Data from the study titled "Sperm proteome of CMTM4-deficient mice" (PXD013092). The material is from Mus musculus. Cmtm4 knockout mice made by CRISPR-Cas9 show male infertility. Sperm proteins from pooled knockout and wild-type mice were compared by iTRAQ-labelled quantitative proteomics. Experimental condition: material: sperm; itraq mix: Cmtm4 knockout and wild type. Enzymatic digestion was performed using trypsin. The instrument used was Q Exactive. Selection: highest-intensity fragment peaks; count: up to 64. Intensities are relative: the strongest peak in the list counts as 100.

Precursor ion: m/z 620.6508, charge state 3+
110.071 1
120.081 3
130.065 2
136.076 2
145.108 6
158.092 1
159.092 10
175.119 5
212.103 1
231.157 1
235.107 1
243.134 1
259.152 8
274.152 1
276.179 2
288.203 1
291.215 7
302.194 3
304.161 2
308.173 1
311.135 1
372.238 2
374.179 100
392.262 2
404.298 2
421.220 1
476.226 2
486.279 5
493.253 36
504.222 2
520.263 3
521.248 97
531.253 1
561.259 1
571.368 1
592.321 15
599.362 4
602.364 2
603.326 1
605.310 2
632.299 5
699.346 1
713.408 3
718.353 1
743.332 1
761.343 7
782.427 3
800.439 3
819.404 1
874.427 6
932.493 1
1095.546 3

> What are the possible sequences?
[iTRAQ4plex]-VQNLNSWLEAQEER (secure, 99%)

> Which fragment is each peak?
{"175.119": "y1", "304.161": "y2", "561.259": "y4", "632.299": "y5", "761.343": "y6", "874.427": "y7", "372.238": "b2", "486.279": "b3", "599.362": "b4", "713.408": "b5", "800.439": "b6", "158.092": "y1-NH3", "743.332": "y6-H2O", "782.427": "b6-H2O", "571.368": "a4", "159.092": "imm(W)", "145.108": "whole tag"}

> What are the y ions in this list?
y1, y2, y4, y5, y6 and y7.

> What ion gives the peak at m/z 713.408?
It is b5 at m/z 713.408: the first 5 residues (VQNLN), charge 1+.

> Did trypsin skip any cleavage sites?
Missed sites: 0.

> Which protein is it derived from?
Nesprin-2 (Syne2, Q6ZWQ0), residues 5165 to 5178.